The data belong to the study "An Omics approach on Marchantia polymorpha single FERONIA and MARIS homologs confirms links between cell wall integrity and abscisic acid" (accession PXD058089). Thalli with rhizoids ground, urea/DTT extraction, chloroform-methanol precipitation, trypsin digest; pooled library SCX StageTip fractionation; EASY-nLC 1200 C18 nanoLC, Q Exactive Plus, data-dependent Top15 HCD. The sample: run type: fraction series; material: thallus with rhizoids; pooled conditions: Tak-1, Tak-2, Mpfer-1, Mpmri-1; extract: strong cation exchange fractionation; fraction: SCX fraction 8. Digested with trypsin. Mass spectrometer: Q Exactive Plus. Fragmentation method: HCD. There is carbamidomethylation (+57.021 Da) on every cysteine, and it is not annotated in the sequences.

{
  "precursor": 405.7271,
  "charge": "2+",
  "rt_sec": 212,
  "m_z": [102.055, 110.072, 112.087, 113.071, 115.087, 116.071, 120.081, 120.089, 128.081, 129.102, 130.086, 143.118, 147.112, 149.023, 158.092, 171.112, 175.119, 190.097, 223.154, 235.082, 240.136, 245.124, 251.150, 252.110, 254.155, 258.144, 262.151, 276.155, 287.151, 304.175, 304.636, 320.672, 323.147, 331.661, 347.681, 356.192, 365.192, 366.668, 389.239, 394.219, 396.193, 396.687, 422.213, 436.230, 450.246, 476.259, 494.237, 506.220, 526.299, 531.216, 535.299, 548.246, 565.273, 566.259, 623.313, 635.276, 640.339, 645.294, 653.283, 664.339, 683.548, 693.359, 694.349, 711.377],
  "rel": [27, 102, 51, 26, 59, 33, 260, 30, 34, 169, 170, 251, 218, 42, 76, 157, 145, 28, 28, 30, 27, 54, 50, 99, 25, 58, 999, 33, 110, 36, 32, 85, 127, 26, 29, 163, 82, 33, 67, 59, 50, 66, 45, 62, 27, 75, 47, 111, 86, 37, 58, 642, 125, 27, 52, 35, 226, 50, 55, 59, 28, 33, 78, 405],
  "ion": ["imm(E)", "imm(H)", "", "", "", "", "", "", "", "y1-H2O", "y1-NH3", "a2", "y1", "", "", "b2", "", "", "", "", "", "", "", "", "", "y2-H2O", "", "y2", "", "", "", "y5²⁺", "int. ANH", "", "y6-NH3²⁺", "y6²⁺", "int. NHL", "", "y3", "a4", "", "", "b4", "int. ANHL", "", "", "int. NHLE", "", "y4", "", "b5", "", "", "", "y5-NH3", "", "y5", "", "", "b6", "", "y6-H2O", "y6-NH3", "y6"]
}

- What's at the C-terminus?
  Lysine, i.e. K.

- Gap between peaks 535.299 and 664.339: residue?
  They sit 129.040 apart, and that matches glutamate (E) (residue mass 129.043).

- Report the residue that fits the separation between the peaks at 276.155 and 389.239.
  Gap 113.084: leucine or isoleucine (L/I), residue mass 113.084.

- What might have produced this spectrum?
    VANHLEK 99%

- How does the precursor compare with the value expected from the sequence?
  Against the calculated m/z of 405.7271, the error is +0.1 ppm.

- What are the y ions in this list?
  y1, y2, y3, y4, y5 and y6.

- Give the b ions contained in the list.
  b2, b4, b5 and b6.